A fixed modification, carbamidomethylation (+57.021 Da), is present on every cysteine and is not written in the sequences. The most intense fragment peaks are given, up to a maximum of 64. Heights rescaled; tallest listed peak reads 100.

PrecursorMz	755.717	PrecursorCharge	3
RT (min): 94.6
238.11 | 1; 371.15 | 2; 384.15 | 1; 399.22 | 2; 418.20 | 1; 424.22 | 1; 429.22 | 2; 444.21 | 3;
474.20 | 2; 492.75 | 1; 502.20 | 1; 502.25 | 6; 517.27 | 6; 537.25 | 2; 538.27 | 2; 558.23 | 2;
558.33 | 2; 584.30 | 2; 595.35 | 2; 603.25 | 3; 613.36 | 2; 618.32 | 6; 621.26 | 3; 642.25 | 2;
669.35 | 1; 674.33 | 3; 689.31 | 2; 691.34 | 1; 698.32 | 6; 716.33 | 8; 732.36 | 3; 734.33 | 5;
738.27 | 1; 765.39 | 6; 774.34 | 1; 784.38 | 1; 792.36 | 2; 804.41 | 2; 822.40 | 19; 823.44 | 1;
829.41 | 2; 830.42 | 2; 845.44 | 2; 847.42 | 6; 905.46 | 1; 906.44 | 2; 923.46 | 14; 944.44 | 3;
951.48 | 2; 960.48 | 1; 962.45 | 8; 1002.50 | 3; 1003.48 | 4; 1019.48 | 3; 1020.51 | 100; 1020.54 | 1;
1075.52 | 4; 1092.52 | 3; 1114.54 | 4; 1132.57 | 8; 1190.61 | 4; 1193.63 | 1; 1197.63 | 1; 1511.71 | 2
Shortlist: {"TDATMTILDIGIPTGFTVENR": 0.99}
Molecular formula: C98H161N25O34S; Explained intensity: 77%; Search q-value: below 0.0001; Stretches of unproven order: T1-T6, E19-R21
Peak assignments: 418.20 (y3), 517.27 (y4), 618.32 (y5), 765.39 (y6), 822.40 (y7), 923.46 (y8), 1020.51 (y9), 1190.61 (y11), 621.26 (b6), 734.33 (b7), 847.42 (b8), 962.45 (b9), 1075.52 (b10), 1132.57 (b11), 905.46 (y8-H2O), 906.44 (y8-NH3), 1002.50 (y9-H2O), 1003.48 (y9-NH3), 502.25 (y9-NH3++), 371.15 (b4-H2O), 502.20 (b5-H2O), 603.25 (b6-H2O), 716.33 (b7-H2O), 829.41 (b8-H2O), 944.44 (b9-H2O), 1114.54 (b11-H2O), 399.22 (int(LDIG)), 444.21 (int(TVEN))

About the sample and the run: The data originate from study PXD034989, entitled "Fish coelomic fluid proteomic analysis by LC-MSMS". The digesting enzyme was trypsin. Spectra from timsTOF Pro.